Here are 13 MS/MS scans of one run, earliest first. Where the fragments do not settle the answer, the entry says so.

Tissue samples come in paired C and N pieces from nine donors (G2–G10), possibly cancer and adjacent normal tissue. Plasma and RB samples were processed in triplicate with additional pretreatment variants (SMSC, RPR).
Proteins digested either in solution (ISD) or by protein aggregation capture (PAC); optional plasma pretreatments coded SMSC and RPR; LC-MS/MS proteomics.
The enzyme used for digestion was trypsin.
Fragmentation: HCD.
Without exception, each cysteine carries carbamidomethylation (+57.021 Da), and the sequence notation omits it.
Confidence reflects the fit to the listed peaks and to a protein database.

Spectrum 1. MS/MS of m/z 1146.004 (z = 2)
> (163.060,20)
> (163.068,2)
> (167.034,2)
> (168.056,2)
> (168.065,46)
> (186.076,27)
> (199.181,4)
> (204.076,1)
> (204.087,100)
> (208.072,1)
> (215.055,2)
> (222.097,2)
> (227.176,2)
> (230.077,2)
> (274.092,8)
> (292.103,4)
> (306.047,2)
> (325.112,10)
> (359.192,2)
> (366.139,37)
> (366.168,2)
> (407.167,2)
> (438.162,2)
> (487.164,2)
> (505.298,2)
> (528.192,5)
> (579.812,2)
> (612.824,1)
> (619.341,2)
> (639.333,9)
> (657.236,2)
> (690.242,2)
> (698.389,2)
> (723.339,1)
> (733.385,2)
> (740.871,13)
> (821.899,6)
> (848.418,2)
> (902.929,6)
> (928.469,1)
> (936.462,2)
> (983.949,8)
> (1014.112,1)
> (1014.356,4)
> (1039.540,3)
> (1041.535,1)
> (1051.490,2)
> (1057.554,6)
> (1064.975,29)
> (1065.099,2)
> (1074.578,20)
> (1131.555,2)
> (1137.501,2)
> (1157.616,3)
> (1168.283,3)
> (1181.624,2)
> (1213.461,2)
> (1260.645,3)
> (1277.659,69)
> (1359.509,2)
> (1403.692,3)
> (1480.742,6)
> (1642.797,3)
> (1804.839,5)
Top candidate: LIDNNKTEK carrying about 1216 Da of N-glycan of unsettled composition, probable
Fragment matches:
| m/z | ion |
|---|---|
| 168.065 | oxonium HexNAc-2H2O |
| 186.076 | oxonium HexNAc-H2O |
| 199.181 | a2+ |
| 204.087 | oxonium HexNAc |
| 227.176 | b2+ |
| 230.077 | internal-DN |
| 359.192 | y3-H2O+ |
| 366.139 | oxonium HexHexNAc |
| 505.298 | y4+ |
| 528.192 | oxonium Hex2HexNAc |
| 619.341 | y5+ |
| 639.333 | Y1++ |
| 698.389 | b6+ |
| 733.385 | y6+ |
| 740.871 | Y2++ |
| 821.899 | Y3++ |
| 848.418 | y7+ |
| 902.929 | Y4++ |
| 928.469 | b8+ |
| 983.949 | Y5++ |
| 1074.578 | Y0+ |
| 1277.659 | Y1+ |
| 1480.742 | Y2+ |
| 1642.797 | Y3+ |
| 1804.839 | Y4+ |

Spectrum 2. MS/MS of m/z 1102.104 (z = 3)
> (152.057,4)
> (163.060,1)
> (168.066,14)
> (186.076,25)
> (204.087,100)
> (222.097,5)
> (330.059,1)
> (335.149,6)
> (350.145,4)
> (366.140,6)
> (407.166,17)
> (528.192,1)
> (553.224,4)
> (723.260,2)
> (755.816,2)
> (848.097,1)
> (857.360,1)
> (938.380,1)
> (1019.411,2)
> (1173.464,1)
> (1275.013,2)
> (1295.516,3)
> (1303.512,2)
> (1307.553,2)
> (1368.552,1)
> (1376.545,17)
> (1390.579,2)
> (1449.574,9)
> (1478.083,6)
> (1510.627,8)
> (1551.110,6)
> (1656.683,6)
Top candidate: unassigned

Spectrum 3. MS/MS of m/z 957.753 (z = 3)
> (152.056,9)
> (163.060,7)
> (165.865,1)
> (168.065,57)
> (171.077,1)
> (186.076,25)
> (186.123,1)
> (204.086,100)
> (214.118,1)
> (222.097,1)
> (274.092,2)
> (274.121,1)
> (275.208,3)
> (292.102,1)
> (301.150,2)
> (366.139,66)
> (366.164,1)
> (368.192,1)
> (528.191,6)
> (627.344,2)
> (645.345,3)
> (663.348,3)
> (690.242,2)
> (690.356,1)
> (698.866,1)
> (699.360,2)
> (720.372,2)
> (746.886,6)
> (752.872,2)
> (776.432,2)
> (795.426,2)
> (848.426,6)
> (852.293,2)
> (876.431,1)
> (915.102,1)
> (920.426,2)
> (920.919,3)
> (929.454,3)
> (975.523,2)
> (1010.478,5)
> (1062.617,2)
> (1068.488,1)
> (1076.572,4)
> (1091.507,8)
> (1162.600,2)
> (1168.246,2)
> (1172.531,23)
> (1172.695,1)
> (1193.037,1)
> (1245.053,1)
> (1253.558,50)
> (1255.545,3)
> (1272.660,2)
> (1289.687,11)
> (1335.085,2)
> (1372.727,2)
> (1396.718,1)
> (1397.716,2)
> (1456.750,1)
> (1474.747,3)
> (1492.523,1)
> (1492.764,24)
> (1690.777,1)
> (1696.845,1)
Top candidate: NVTAQICIDKK carrying about 1582 Da of N-glycan of unsettled composition, probable
Fragment matches:
| m/z | ion |
|---|---|
| 168.065 | oxonium HexNAc-2H2O |
| 186.076 | oxonium HexNAc-H2O |
| 186.123 | a2+ |
| 204.086 | oxonium HexNAc |
| 214.118 | b2+ |
| 274.121 | internal-IC |
| 275.208 | y2+ |
| 301.150 | internal-TAQ |
| 366.139 | oxonium HexHexNAc |
| 368.192 | b4-H2O+ |
| 528.191 | oxonium Hex2HexNAc |
| 627.344 | b6+ |
| 663.348 | y5+ |
| 746.886 | Y1++ |
| 776.432 | y6+ |
| 848.426 | Y2++ |
| 929.454 | Y3++ |
| 975.523 | y8+ |
| 1010.478 | Y4++ |
| 1076.572 | y9+ |
| 1091.507 | Y5++ |
| 1289.687 | Y0+ |
| 1492.764 | Y1+ |

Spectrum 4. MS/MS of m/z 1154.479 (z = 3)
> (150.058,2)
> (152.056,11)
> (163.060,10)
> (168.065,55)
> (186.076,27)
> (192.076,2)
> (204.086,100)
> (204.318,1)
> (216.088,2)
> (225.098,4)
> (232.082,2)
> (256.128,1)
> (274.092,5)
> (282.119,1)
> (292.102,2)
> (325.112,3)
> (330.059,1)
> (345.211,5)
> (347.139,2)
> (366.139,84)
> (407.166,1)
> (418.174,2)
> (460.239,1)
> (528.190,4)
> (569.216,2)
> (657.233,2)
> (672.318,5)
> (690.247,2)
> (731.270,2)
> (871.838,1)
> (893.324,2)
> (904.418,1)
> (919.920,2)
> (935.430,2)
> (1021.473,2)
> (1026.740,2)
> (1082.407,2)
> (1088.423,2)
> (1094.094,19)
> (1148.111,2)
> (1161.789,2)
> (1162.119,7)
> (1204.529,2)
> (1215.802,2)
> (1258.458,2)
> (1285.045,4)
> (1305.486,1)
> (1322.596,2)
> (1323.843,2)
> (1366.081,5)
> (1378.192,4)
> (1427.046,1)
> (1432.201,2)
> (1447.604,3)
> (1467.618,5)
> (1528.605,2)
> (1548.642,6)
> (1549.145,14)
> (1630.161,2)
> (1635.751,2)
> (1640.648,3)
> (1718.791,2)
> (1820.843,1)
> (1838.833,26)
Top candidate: SCVAVTSAQPQNMSR plus an N-glycan near 1826 Da; its composition is open, probable
Fragment matches:
| m/z | ion |
|---|---|
| 168.065 | oxonium HexNAc-2H2O |
| 186.076 | oxonium HexNAc-H2O |
| 204.086 | oxonium HexNAc |
| 347.139 | b3+ |
| 366.139 | oxonium HexHexNAc |
| 418.174 | b4+ |
| 528.190 | oxonium Hex2HexNAc |
| 904.418 | b9+ |
| 919.920 | Y1++ |
| 1021.473 | Y2++ |
| 1635.751 | Y0+ |
| 1838.833 | Y1+ |

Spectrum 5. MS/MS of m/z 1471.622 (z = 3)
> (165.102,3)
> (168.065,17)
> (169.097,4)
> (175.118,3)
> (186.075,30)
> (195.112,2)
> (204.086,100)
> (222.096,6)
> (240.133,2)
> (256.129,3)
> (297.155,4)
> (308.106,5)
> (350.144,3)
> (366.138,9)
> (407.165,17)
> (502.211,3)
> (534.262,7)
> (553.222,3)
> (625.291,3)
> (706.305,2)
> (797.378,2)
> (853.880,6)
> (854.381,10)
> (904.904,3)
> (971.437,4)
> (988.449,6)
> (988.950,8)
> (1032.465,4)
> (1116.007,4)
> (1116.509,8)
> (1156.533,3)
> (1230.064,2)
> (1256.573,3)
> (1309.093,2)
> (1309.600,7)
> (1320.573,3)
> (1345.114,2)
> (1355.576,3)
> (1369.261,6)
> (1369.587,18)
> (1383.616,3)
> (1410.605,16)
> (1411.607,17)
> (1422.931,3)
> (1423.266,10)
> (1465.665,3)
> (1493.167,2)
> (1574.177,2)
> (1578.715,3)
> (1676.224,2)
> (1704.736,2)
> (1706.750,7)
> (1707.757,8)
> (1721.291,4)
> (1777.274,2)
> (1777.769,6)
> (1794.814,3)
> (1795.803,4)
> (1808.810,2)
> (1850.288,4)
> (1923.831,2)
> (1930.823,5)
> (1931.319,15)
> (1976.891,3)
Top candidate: unknown

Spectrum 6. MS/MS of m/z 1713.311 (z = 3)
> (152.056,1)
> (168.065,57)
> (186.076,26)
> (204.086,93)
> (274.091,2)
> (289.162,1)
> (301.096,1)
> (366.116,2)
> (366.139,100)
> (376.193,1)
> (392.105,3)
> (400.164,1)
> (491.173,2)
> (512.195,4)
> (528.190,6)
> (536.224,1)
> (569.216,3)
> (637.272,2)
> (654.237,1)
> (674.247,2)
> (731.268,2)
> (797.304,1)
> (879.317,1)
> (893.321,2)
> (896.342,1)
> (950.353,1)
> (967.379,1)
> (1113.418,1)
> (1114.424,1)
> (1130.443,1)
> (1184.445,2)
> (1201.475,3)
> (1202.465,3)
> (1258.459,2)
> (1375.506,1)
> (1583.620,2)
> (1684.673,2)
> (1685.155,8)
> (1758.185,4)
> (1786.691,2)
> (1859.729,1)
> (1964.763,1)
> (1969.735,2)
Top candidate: unidentified

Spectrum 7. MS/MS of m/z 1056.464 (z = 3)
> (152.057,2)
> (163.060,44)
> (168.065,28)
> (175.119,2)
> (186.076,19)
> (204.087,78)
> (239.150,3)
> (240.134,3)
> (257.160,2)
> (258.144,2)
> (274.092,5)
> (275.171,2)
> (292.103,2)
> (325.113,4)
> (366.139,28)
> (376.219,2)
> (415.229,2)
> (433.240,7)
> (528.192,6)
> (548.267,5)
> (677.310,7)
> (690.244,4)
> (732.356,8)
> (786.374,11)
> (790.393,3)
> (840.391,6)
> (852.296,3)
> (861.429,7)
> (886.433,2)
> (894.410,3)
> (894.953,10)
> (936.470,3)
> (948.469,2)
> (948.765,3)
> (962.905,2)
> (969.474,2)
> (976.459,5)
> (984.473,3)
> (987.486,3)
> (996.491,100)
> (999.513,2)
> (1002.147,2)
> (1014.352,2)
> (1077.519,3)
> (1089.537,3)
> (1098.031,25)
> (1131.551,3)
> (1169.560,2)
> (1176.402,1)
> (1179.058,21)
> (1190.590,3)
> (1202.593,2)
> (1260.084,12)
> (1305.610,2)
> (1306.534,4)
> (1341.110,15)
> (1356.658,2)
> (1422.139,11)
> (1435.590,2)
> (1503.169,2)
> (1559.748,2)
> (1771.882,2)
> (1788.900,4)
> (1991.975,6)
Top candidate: KQLNDTLDAIEDGTQK plus an N-glycan near 1378 Da; its composition is open, probable
Fragment matches:
| m/z | ion |
|---|---|
| 168.065 | oxonium HexNAc-2H2O |
| 186.076 | oxonium HexNAc-H2O |
| 204.087 | oxonium HexNAc |
| 239.150 | b2-H2O+ |
| 240.134 | b2-NH3+ |
| 257.160 | b2+ |
| 258.144 | y2-NH3+ |
| 275.171 | y2+ |
| 366.139 | oxonium HexHexNAc |
| 376.219 | y3+ |
| 415.229 | y4-H2O+ |
| 433.240 | y4+ |
| 528.192 | oxonium Hex2HexNAc |
| 548.267 | y5+ |
| 677.310 | y6+ |
| 732.356 | Y2+++ |
| 786.374 | Y3+++ |
| 790.393 | y7+ |
| 840.391 | Y4+++ |
| 861.429 | y8+ |
| 894.410 | Y5+++ |
| 894.953 | Y0++ |
| 976.459 | y9+ |
| 996.491 | Y1++ |
| 999.513 | b9+ |
| 1089.537 | y10+ |
| 1098.031 | Y2++ |
| 1179.058 | Y3++ |
| 1190.590 | y11+ |
| 1260.084 | Y4++ |
| 1305.610 | y12+ |
| 1341.110 | Y5++ |
| 1356.658 | b12+ |
| 1788.900 | Y0+ |
| 1991.975 | Y1+ |

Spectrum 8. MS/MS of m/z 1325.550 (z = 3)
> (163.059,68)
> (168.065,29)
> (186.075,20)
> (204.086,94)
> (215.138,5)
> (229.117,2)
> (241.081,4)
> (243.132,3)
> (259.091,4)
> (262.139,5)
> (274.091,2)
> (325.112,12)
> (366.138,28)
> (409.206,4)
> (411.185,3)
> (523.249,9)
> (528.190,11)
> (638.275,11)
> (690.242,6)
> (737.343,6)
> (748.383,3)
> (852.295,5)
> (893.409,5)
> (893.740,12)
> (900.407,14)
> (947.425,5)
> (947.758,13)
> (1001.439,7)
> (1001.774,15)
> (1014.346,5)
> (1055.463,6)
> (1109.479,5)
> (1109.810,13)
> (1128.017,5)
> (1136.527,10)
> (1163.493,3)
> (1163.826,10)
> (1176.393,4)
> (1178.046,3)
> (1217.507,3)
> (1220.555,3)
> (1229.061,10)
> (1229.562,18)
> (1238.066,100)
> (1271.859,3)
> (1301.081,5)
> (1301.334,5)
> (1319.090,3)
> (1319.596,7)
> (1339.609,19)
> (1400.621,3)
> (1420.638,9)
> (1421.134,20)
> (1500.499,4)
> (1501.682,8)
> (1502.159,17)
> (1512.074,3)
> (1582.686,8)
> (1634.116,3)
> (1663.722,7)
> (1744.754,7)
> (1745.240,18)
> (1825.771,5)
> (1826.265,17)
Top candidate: ELEGMAGNKN(+1702.58)NTIYVDNFDK, probable
Theoretical neutral mass: 3973.6291 Da
Fragment matches:
| m/z | ion |
|---|---|
| 168.065 | oxonium HexNAc-2H2O |
| 186.075 | oxonium HexNAc-H2O |
| 204.086 | oxonium HexNAc |
| 215.138 | a2+ |
| 243.132 | b2+ |
| 262.139 | y2+ |
| 366.138 | oxonium HexHexNAc |
| 409.206 | y3+ |
| 411.185 | b4-H2O+ |
| 523.249 | y4+ |
| 528.190 | oxonium Hex2HexNAc |
| 638.275 | y5+ |
| 737.343 | y6+ |
| 893.409 | Y2+++ |
| 893.740 | Y2+++ isotope |
| 900.407 | y7+ |
| 947.425 | Y3+++ |
| 947.758 | Y3+++ isotope |
| 1001.439 | Y4+++ |
| 1001.774 | Y4+++ isotope |
| 1055.463 | Y5+++ |
| 1136.527 | Y0++ |
| 1238.066 | Y1++ |
| 1339.609 | Y2++ |
| 1420.638 | Y3++ |
| 1421.134 | Y3++ isotope |
| 1582.686 | Y5++ |

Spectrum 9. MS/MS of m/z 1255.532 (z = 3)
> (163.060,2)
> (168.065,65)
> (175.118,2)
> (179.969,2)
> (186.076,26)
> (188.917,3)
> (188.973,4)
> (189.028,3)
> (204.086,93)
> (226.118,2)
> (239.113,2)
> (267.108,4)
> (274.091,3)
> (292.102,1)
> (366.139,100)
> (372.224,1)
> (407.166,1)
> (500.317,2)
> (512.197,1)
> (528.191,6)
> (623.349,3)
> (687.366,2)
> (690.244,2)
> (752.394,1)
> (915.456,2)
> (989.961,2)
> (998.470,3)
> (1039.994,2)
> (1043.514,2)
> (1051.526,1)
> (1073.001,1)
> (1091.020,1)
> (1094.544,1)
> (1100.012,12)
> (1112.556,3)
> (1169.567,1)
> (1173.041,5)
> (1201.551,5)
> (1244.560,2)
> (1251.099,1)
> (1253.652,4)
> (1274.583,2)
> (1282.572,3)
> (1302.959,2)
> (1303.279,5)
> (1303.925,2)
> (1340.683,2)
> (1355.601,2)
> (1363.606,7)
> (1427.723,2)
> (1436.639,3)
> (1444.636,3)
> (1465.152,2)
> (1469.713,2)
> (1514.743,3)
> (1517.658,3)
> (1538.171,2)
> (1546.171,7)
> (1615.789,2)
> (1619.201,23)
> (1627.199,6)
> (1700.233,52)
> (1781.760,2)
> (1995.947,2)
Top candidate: HENTSSSPIQYEFSLTR with an N-glycan of about 1769 Da, composition not settled, probable
Fragment matches:
| m/z | ion |
|---|---|
| 168.065 | oxonium HexNAc-2H2O |
| 175.118 | y1+ |
| 186.076 | oxonium HexNAc-H2O |
| 204.086 | oxonium HexNAc |
| 239.113 | a2+ |
| 267.108 | b2+ |
| 366.139 | oxonium HexHexNAc |
| 372.224 | y3-NH3+ |
| 512.197 | oxonium HexHexNAcFuc |
| 528.191 | oxonium Hex2HexNAc |
| 623.349 | y5+ |
| 752.394 | y6+ |
| 915.456 | y7+ |
| 998.470 | Y0++ |
| 1043.514 | y8+ |
| 1100.012 | Y1++ |
| 1173.041 | Y1+Fuc++ |
| 1201.551 | Y2++ |
| 1244.560 | b11+ |
| 1253.652 | y10+ |
| 1274.583 | Y2+Fuc++ |
| 1282.572 | Y3++ |
| 1340.683 | y11+ |
| 1363.606 | Y4++ |
| 1427.723 | y12+ |
| 1444.636 | Y5++ |
| 1514.743 | y13+ |
| 1615.789 | y14+ |
| 1995.947 | Y0+ |

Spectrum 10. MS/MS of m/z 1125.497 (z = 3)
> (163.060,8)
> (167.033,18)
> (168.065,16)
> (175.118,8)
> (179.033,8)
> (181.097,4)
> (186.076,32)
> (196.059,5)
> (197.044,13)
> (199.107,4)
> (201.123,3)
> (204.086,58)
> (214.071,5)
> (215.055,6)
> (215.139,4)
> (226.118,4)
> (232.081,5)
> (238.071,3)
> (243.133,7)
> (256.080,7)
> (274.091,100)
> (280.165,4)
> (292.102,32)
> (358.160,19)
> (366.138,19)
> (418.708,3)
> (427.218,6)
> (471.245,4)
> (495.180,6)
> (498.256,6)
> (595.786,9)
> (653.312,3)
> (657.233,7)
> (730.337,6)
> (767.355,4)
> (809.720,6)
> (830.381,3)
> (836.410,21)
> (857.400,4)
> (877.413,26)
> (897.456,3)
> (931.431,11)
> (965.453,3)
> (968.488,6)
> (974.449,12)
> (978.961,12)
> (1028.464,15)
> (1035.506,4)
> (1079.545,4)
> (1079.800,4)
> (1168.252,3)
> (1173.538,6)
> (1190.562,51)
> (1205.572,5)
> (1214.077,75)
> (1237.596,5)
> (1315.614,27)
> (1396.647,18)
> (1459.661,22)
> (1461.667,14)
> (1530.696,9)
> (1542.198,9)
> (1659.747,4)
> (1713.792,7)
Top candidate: LEDLPT(+947.32)VEAPGDPQEPQNNAHR, probable
Theoretical neutral mass: 3373.4693 Da
Fragment matches:
| m/z | ion |
|---|---|
| 168.065 | oxonium HexNAc-2H2O |
| 175.118 | y1+ |
| 181.097 | internal-PT-H2O |
| 186.076 | oxonium HexNAc-H2O |
| 199.107 | internal-PT |
| 201.123 | internal-TV |
| 204.086 | oxonium HexNAc |
| 215.139 | a2+ |
| 226.118 | internal-PQ |
| 243.133 | b2+ |
| 274.091 | oxonium NeuAc-H2O |
| 292.102 | oxonium NeuAc |
| 358.160 | b3+ |
| 366.138 | oxonium HexHexNAc |
| 418.708 | y7++ |
| 427.218 | internal-DLPT |
| 471.245 | b4+ |
| 498.256 | internal-PTVEA |
| 595.786 | y10++ |
| 657.233 | oxonium HexHexNAcNeuAc |
| 730.337 | y13++ |
| 809.720 | Y0+++ |
| 830.381 | y15++ |
| 836.410 | y7+ |
| 877.413 | Y1+++ |
| 897.456 | b8+ |
| 965.453 | y8+ |
| 968.488 | b9+ |
| 978.961 | y18++ |
| 1035.506 | y19++ |
| 1173.538 | y10-NH3+ |
| 1190.562 | y10+ |
| 1214.077 | Y0++ |
| 1237.596 | b12+ |
| 1315.614 | Y1++ |
| 1459.661 | y13+ |
| 1530.696 | y14+ |
| 1659.747 | y15+ |

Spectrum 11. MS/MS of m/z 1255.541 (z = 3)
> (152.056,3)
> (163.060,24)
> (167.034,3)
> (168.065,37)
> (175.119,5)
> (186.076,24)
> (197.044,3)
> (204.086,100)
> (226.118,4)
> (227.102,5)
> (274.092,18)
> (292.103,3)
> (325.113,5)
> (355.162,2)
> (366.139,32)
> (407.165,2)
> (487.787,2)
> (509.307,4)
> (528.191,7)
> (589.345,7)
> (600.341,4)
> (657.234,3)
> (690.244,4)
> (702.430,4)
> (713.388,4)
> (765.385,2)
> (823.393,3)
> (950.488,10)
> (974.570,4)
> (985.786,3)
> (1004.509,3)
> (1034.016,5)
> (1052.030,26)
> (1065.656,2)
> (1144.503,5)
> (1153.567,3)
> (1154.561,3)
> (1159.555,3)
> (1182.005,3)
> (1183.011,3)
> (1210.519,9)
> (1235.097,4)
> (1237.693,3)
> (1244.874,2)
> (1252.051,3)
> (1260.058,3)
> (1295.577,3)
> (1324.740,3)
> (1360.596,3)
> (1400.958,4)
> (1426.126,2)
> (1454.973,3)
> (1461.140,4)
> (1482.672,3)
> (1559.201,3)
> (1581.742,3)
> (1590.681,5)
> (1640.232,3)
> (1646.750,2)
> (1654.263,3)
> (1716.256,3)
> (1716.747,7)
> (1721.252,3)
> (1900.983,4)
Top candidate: NCTSISGDLHILPVAFR carrying about 1865 Da of N-glycan of unsettled composition, probable
Fragment matches:
| m/z | ion |
|---|---|
| 168.065 | oxonium HexNAc-2H2O |
| 175.119 | y1+ |
| 186.076 | oxonium HexNAc-H2O |
| 204.086 | oxonium HexNAc |
| 366.139 | oxonium HexHexNAc |
| 528.191 | oxonium Hex2HexNAc |
| 589.345 | y5+ |
| 702.430 | y6+ |
| 823.393 | Y3+++ |
| 950.488 | Y0++ |
| 1052.030 | Y1++ |
| 1065.656 | y9+ |
| 1153.567 | Y2++ |
| 1237.693 | y11+ |
| 1324.740 | y12+ |

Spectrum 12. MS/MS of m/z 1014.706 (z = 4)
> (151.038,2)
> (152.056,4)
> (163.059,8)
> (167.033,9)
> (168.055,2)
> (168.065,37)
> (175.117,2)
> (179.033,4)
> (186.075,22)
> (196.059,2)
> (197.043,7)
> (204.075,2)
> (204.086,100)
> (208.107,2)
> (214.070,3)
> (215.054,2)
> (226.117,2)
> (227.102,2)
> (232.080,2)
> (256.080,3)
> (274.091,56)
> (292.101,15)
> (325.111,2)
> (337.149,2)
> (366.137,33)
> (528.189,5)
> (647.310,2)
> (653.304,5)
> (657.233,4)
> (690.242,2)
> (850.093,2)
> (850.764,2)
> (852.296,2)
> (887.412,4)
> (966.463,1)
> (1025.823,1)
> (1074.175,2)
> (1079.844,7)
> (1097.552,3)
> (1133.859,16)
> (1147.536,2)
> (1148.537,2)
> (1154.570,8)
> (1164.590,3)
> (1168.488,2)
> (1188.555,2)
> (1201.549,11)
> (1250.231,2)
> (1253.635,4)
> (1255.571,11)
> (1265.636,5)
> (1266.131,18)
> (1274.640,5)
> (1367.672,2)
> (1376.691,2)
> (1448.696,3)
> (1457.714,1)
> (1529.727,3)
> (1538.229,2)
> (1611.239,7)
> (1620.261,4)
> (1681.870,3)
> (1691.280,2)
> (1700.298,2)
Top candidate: QPQPNVSELVVGPLPHPSYMR carrying about 1711 Da of N-glycan of unsettled composition, probable
Fragment matches:
| m/z | ion |
|---|---|
| 168.065 | oxonium HexNAc-2H2O |
| 175.117 | y1+ |
| 186.075 | oxonium HexNAc-H2O |
| 204.086 | oxonium HexNAc |
| 208.107 | b2-H2O+ |
| 226.117 | b2+ |
| 274.091 | oxonium NeuAc-H2O |
| 292.101 | oxonium NeuAc |
| 337.149 | b3-NH3+ |
| 366.137 | oxonium HexHexNAc |
| 528.189 | oxonium Hex2HexNAc |
| 647.310 | b6-NH3+ |
| 653.304 | y5+ |
| 657.233 | oxonium HexHexNAcNeuAc |
| 850.093 | Y1+++ |
| 887.412 | y7+ |
| 1025.823 | Y4+++ |
| 1079.844 | Y5+++ |
| 1097.552 | y9+ |
| 1154.570 | y10+ |
| 1253.635 | y11+ |
| 1274.640 | Y1++ |
| 1538.229 | Y4++ |
| 1681.870 | y15+ |

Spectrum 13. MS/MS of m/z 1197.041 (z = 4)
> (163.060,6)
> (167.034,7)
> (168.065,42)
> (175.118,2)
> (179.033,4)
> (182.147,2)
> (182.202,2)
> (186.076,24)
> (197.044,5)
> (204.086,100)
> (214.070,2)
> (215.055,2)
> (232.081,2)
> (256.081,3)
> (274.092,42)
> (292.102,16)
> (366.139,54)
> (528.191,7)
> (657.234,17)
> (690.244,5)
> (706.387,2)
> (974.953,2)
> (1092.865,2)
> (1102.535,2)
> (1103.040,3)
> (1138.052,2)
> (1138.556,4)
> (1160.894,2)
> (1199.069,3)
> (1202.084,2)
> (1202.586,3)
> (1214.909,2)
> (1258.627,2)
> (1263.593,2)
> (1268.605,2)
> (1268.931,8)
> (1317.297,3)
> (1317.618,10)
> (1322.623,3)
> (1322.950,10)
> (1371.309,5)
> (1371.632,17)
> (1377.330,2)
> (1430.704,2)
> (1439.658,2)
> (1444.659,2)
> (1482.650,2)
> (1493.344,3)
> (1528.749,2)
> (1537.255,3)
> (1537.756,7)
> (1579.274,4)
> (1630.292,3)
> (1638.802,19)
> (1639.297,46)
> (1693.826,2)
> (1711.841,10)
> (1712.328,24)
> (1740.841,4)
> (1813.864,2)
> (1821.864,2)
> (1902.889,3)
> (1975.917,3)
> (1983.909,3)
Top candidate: VNGTWLQAGVVSWGEGCAQPNRPGIYTR, glycosylated (about 1712 Da of glycan, composition uncertain), probable
Fragment matches:
| m/z | ion |
|---|---|
| 168.065 | oxonium HexNAc-2H2O |
| 175.118 | y1+ |
| 186.076 | oxonium HexNAc-H2O |
| 204.086 | oxonium HexNAc |
| 366.139 | oxonium HexHexNAc |
| 528.191 | oxonium Hex2HexNAc |
| 706.387 | y6+ |
| 974.953 | y17++ |
| 1092.865 | Y1+++ |
| 1102.535 | y20++ |
| 1103.040 | y20++ isotope |
| 1138.052 | y21++ |
| 1138.556 | y21++ isotope |
| 1202.084 | y22++ |
| 1202.586 | y22++ isotope |
| 1258.627 | y23++ |
| 1430.704 | y26++ |
| 1537.255 | Y0++ |
| 1537.756 | Y0++ isotope |
| 1638.802 | Y1++ |
| 1639.297 | Y1++ isotope |
| 1983.909 | b19-NH3+ |